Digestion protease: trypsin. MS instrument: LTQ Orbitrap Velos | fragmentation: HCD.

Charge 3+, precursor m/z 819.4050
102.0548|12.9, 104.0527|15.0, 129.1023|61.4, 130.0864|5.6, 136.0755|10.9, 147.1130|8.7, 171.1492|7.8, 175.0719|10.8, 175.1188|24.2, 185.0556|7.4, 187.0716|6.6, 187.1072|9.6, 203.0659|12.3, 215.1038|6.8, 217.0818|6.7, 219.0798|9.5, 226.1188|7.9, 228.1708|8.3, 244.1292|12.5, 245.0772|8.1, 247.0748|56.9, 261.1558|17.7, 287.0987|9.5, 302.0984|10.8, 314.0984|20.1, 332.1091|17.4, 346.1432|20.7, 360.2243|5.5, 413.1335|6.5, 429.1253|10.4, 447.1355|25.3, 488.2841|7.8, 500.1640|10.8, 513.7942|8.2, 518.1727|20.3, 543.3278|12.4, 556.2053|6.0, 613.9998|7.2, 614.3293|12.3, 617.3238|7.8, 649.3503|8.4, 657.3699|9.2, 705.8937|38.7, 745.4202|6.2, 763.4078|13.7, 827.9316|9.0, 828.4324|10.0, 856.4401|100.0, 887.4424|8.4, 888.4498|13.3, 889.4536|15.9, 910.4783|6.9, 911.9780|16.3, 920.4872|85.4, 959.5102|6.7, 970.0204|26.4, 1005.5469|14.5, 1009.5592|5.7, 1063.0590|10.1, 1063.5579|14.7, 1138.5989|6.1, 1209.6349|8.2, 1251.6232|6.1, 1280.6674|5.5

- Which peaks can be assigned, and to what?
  [(175.1188, "y1 +R"), (543.3278, "y5"), (657.3699, "y6 +N"), (513.7942, "y9(2+) +VNR"), (649.3503, "y12(2+) +AAE"), (705.8937, "y13(2+) +I"), (763.4078, "y14(2+) +D"), (827.9316, "y15(2+) +E"), (856.4401, "y16(2+) +G"), (920.4872, "y17(2+) +K"), (970.0204, "y18(2+) +V"), (1005.5469, "y19(2+) +A"), (1063.0590, "y20(2+) +D"), (203.0659, "b2 +DS"), (332.1091, "b3 +E"), (447.1355, "b4 +D"), (518.1727, "b5 +A"), (910.4783, "y8-NH3"), (1009.5592, "y9-NH3"), (1138.5989, "y10-NH3"), (1209.6349, "y11-NH3"), (1280.6674, "y12-NH3"), (911.9780, "y17-NH3(2+)"), (185.0556, "b2-H2O"), (314.0984, "b3-H2O"), (429.1253, "b4-H2O"), (500.1640, "b5-H2O"), (175.0719, "a2"), (187.0716, "internal DA"), (217.0818, "internal SE"), (228.1708, "internal VK"), (245.0772, "internal ED"), (302.0984, "internal GED"), (102.0548, "E immonium"), (828.4324, "y15(2+) M+1"), (1063.5579, "y20(2+) M+1")]

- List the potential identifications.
  DSEDAVKGEDIAAEVNRNPGTIR
Confidence: firm

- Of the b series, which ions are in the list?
  b2, b3, b4 and b5.

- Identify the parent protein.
  Rrf2 family transcriptional regulator (JK351_09405, A0A8T5CXZ1), residues 23 to 45.